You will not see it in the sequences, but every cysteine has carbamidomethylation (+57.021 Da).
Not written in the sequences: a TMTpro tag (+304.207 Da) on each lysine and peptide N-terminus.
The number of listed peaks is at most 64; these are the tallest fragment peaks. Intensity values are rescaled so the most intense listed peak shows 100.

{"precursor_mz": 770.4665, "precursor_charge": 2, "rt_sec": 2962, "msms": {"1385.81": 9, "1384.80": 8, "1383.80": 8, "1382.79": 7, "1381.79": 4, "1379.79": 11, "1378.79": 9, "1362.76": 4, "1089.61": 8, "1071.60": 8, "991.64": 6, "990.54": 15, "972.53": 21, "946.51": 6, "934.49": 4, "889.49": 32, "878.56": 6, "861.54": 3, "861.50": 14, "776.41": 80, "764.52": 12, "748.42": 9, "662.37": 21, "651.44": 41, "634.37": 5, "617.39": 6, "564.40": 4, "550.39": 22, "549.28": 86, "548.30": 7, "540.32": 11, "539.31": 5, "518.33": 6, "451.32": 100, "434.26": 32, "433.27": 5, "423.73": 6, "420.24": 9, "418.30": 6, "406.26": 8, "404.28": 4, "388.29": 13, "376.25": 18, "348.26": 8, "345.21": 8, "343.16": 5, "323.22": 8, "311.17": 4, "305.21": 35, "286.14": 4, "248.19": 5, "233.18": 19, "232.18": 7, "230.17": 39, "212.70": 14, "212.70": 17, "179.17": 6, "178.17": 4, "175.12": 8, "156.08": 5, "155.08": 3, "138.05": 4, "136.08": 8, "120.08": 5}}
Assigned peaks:
- 451.32: y_1 +K
- 550.39: y_2 +V
- 651.44: y_3 +T
- 764.52: y_4 +I
- 878.56: y_5 +N
- 991.64: y_6 +L
- 434.26: b_1 +E
- 549.28: b_2 +D
- 662.37: b_3 +L
- 776.41: b_4 +N
- 889.49: b_5 +I
- 990.54: b_6 +T
- 1089.61: b_7 +V
- 861.54: y_5-NH3
- 972.53: b_6-H2O
- 1071.60: b_7-H2O
- 406.26: a_1
- 634.37: a_3
- 748.42: a_4
- 861.50: a_5
- 343.16: DLN internal
- 305.21: whole tag
Interpretation: EDLNITVK (secure, 99%)
Elemental formula: C56[13C]14H120N12[15N]4O21
Mass error: +1.3 ppm
Intensity explained: 62%
Protein: Metalloendopeptidase OMA1, mitochondrial (Oma1, D3ZS74)
Location: 470-477
Organism: Rattus norvegicus
Precursor neutral mass: 1538.918 Da

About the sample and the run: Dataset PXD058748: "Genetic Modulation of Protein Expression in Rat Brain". The sample comes from Rattus norvegicus. Experimental condition: material: whole brain. Peptides were generated by digestion with trypsin. MS instrument: Orbitrap Fusion | fragmentation: HCD.